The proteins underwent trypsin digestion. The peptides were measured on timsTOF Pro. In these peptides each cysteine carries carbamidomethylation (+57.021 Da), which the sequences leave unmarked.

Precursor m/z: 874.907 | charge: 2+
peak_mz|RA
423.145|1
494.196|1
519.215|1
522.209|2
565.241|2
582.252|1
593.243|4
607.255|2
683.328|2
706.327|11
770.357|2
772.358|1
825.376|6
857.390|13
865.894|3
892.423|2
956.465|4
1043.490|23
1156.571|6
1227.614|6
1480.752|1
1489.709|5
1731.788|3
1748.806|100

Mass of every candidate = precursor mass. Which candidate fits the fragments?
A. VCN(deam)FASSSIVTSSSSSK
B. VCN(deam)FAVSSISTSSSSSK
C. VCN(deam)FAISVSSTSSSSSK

Choose C, VCN(deam)FAISVSSTSSSSSK.

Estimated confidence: 0.95
Peak assignments: 1748.806 (p), 1043.490 (y11), 857.390 (y9), 706.327 (b6), 825.376 (y16²⁺), 1227.614 (y13), 1156.571 (y12), 1489.709 (y15), 593.243 (b5), 956.465 (y10), 522.209 (b4), 892.423 (b8), 770.357 (y8), 683.328 (y7)